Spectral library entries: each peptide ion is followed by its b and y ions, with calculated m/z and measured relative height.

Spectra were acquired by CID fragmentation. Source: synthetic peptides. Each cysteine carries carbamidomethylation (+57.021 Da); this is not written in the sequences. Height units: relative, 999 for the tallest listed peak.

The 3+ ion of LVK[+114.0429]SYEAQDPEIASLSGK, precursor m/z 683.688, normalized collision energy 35
Masse 202.63 Int. 10 y4^2
Masse 213.16 Int. 80 b2
Masse 246.14 Int. 30 y5^2
Masse 271.67 Int. 10 b4^2
Masse 291.17 Int. 40 y3
Masse 338.21 Int. 40 y7^2
Masse 404.25 Int. 60 y4
Masse 417.72 Int. 30 b6^2
Masse 451.25 Int. 999 y9^2
Masse 453.24 Int. 190 b7^2
Masse 455.30 Int. 220 b3
Masse 491.28 Int. 250 y5
Masse 508.77 Int. 180 y10^2
Masse 517.27 Int. 350 b8^2
Masse 542.33 Int. 70 b4
Masse 562.32 Int. 390 y6
Masse 572.80 Int. 220 y11^2
Masse 574.78 Int. 639 b9^2
Masse 608.31 Int. 180 y12^2
Masse 672.84 Int. 100 y13^2
Masse 675.40 Int. 280 y7
Masse 705.39 Int. 90 b5
Masse 744.37 Int. 120 b12^2
Masse 754.37 Int. 110 y14^2
Masse 779.89 Int. 90 b13^2
Masse 797.88 Int. 120 y15^2
Masse 804.45 Int. 769 y8
Masse 823.41 Int. 100 b14^2
Masse 834.44 Int. 250 b6
Masse 879.95 Int. 90 b15^2
Masse 901.50 Int. 969 y9
Masse 905.47 Int. 190 b7
Masse 918.95 Int. 749 y16^2
Masse 923.47 Int. 170 b16^2
Masse 951.98 Int. 80 b17^2
Masse 968.49 Int. 90 y17^2
Masse 1016.53 Int. 440 y10
Masse 1033.53 Int. 140 b8
Masse 1144.58 Int. 50 y11
Masse 1148.56 Int. 270 b9
Masse 1215.62 Int. 10 y12

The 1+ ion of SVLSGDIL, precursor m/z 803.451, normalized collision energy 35
Masse 300.19 Int. 20 b3
Masse 387.22 Int. 30 b4
Masse 444.25 Int. 20 b5
Masse 504.27 Int. 170 y5
Masse 559.27 Int. 300 b6
Masse 617.35 Int. 310 y6
Masse 672.36 Int. 999 b7

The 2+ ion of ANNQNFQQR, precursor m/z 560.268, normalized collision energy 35
Masse 175.12 Int. 130 y1
Masse 186.09 Int. 40 b2
Masse 300.13 Int. 60 b3
Masse 303.18 Int. 320 y2
Masse 346.68 Int. 30 y5^2
Masse 428.19 Int. 70 b4
Masse 431.24 Int. 999 y3
Masse 467.73 Int. 380 y7^2
Masse 524.75 Int. 150 y8^2
Masse 542.23 Int. 699 b5
Masse 578.30 Int. 110 y4
Masse 689.30 Int. 100 b6
Masse 692.35 Int. 210 y5
Masse 817.36 Int. 30 b7
Masse 820.41 Int. 130 y6
Masse 934.45 Int. 40 y7
Masse 945.42 Int. 70 b8

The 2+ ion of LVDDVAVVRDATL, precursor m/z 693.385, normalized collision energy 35
Masse 213.16 Int. 20 b2
Masse 233.15 Int. 70 y2
Masse 328.19 Int. 40 b3
Masse 419.21 Int. 90 y4
Masse 443.21 Int. 90 b4
Masse 472.28 Int. 40 y9^2
Masse 484.28 Int. 90 b9^2
Masse 529.80 Int. 20 y10^2
Masse 541.80 Int. 30 b10^2
Masse 542.28 Int. 220 b5
Masse 575.31 Int. 310 y5
Masse 577.31 Int. 420 b11^2
Masse 587.31 Int. 40 y11^2
Masse 613.32 Int. 340 b6
Masse 627.84 Int. 999 b12^2
Masse 636.84 Int. 160 y12^2
Masse 674.38 Int. 350 y6
Masse 712.39 Int. 170 b7
Masse 773.45 Int. 160 y7
Masse 811.46 Int. 170 b8
Masse 844.49 Int. 310 y8
Masse 943.56 Int. 40 y9
Masse 967.56 Int. 120 b9
Masse 1058.58 Int. 30 y10
Masse 1082.58 Int. 30 b10
Masse 1153.62 Int. 290 b11
Masse 1173.61 Int. 90 y11
Masse 1254.67 Int. 10 b12

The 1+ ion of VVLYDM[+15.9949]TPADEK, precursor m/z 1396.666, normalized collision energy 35
Masse 462.22 Int. 20 y4
Masse 475.29 Int. 30 b4
Masse 559.27 Int. 999 y5
Masse 590.32 Int. 30 b5
Masse 660.32 Int. 220 y6
Masse 737.35 Int. 60 b6
Masse 807.36 Int. 430 y7
Masse 838.40 Int. 280 b7
Masse 922.38 Int. 140 y8
Masse 935.45 Int. 20 b8
Masse 1006.49 Int. 60 b9
Masse 1085.45 Int. 120 y9
Masse 1121.52 Int. 360 b10
Masse 1198.53 Int. 90 y10
Masse 1250.56 Int. 20 b11
Masse 1297.60 Int. 70 y11

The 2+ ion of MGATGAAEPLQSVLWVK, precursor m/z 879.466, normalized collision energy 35
Masse 361.15 Int. 10 b4
Masse 432.26 Int. 60 y3
Masse 489.21 Int. 40 b6
Masse 545.34 Int. 80 y4
Masse 560.25 Int. 40 b7
Masse 644.41 Int. 40 y5
Masse 689.29 Int. 170 b8
Masse 731.45 Int. 80 y6
Masse 749.92 Int. 70 y14^2
Masse 785.44 Int. 20 y15^2
Masse 859.50 Int. 40 y7
Masse 899.43 Int. 10 b10
Masse 972.59 Int. 20 y8
Masse 1027.49 Int. 30 b11
Masse 1069.64 Int. 999 y9
Masse 1114.52 Int. 10 b12
Masse 1198.68 Int. 350 y10
Masse 1213.59 Int. 30 b13
Masse 1269.72 Int. 280 y11
Masse 1326.67 Int. 70 b14
Masse 1340.76 Int. 60 y12
Masse 1397.78 Int. 90 y13
Masse 1512.75 Int. 30 b15
Masse 1611.82 Int. 20 b16

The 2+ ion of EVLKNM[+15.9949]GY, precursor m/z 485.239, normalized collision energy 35
Masse 182.08 Int. 340 y1
Masse 229.12 Int. 150 b2
Masse 239.10 Int. 260 y2
Masse 342.20 Int. 60 b3
Masse 371.18 Int. 699 y6^2
Masse 386.14 Int. 180 y3
Masse 394.70 Int. 80 b7^2
Masse 420.72 Int. 20 y7^2
Masse 470.30 Int. 40 b4
Masse 500.18 Int. 649 y4
Masse 628.28 Int. 999 y5
Masse 731.38 Int. 30 b6
Masse 741.36 Int. 539 y6
Masse 788.40 Int. 100 b7

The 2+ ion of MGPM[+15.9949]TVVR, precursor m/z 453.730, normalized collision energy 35
Masse 175.12 Int. 50 y1
Masse 189.07 Int. 30 b2
Masse 274.19 Int. 40 y2
Masse 286.12 Int. 20 b3
Masse 359.70 Int. 999 y6^2
Masse 373.26 Int. 50 y3
Masse 388.21 Int. 270 y7^2
Masse 433.16 Int. 50 b4
Masse 474.30 Int. 90 y4
Masse 534.21 Int. 20 b5
Masse 621.34 Int. 30 y5
Masse 718.39 Int. 90 y6
Masse 732.34 Int. 30 b7
Masse 775.41 Int. 170 y7

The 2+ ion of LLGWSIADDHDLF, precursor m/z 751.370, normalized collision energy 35
Masse 227.18 Int. 44 b2
Masse 279.17 Int. 15 y2
Masse 284.20 Int. 59 b3
Masse 381.16 Int. 15 y6^2
Masse 394.20 Int. 15 y3
Masse 416.68 Int. 29 y7^2
Masse 470.28 Int. 191 b4
Masse 473.22 Int. 15 y8^2
Masse 516.74 Int. 29 y9^2
Masse 531.26 Int. 118 y4
Masse 554.77 Int. 73 b10^2
Masse 557.31 Int. 103 b5
Masse 609.77 Int. 132 y10^2
Masse 612.29 Int. 485 b11^2
Masse 638.29 Int. 808 y11^2
Masse 646.28 Int. 264 y5
Masse 668.83 Int. 543 b12^2
Masse 670.39 Int. 294 b6
Masse 694.83 Int. 411 y12^2
Masse 761.31 Int. 220 y6
Masse 832.35 Int. 573 y7
Masse 856.46 Int. 73 b8
Masse 945.43 Int. 264 y8
Masse 971.48 Int. 44 b9
Masse 1032.46 Int. 999 y9
Masse 1108.54 Int. 44 b10
Masse 1218.54 Int. 162 y10
Masse 1223.57 Int. 206 b11
Masse 1275.56 Int. 617 y11
Masse 1336.65 Int. 59 b12
Masse 1388.65 Int. 29 y12

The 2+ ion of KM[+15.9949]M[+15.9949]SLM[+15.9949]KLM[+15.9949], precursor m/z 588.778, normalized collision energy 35
Masse 276.14 Int. 20 b2
Masse 279.14 Int. 50 y2
Masse 407.23 Int. 30 y3
Masse 449.71 Int. 20 b7^2
Masse 506.26 Int. 210 b8^2
Masse 510.21 Int. 20 b4
Masse 524.73 Int. 999 y8^2
Masse 554.27 Int. 30 y4
Masse 623.29 Int. 20 b5
Masse 667.35 Int. 10 y5
Masse 754.38 Int. 40 y6
Masse 770.32 Int. 30 b6
Masse 898.42 Int. 50 b7
Masse 901.42 Int. 40 y7
Masse 1011.50 Int. 20 b8
Masse 1048.45 Int. 40 y8

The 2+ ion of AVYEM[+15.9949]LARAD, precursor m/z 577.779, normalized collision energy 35
Masse 171.11 Int. 10 b2
Masse 205.08 Int. 100 y2
Masse 334.18 Int. 30 b3
Masse 361.18 Int. 300 y3
Masse 432.22 Int. 120 y4
Masse 463.22 Int. 60 b4
Masse 475.74 Int. 999 b8^2
Masse 492.73 Int. 460 y8^2
Masse 511.26 Int. 410 b9^2
Masse 542.26 Int. 50 y9^2
Masse 545.30 Int. 140 y5
Masse 610.25 Int. 30 b5
Masse 692.34 Int. 70 y6
Masse 723.34 Int. 100 b6
Masse 794.38 Int. 260 b7
Masse 821.38 Int. 70 y7
Masse 950.48 Int. 400 b8
Masse 984.45 Int. 120 y8
Masse 1021.51 Int. 20 b9

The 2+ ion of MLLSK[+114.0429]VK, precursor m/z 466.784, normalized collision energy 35
Masse 147.11 Int. 20 y1
Masse 245.13 Int. 390 b2
Masse 246.18 Int. 80 y2
Masse 344.72 Int. 40 y5^2
Masse 358.22 Int. 150 b3
Masse 401.26 Int. 30 y6^2
Masse 445.25 Int. 30 b4
Masse 488.32 Int. 70 y3
Masse 575.35 Int. 380 y4
Masse 687.39 Int. 60 b5
Masse 688.44 Int. 999 y5
Masse 786.45 Int. 70 b6
Masse 801.52 Int. 110 y6